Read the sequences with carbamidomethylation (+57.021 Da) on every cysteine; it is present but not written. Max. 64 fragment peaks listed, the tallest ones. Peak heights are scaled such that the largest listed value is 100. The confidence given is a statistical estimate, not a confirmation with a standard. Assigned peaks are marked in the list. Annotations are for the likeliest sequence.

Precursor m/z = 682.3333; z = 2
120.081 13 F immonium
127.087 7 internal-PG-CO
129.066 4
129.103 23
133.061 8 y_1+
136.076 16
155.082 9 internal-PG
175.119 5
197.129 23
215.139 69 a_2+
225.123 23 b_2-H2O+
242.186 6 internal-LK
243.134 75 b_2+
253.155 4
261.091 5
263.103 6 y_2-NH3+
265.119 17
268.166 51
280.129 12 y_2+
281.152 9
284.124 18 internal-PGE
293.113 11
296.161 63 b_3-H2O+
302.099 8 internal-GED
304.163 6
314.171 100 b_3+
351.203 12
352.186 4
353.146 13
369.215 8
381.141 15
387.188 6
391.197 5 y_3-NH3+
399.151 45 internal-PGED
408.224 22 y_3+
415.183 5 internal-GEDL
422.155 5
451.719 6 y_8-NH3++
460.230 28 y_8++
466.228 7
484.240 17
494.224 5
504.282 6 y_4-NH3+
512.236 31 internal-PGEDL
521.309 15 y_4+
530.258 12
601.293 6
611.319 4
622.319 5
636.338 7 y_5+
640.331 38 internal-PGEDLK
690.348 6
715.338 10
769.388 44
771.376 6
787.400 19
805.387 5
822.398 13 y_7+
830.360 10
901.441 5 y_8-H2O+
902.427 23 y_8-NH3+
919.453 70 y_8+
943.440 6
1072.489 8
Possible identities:
1) ELAMPGEDLKFN 0.99
Modified residues: none | Monoisotopic mass: 1362.6490 Da | Error: +2.3 ppm | Intensity explained: 64% | Measured neutral mass: 1362.652 Da | Order not fixed by the main ion series: E1-L2, G6-E7

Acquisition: The biological material was derived from Homo sapiens. The technique used to fragment the peptides was HCD.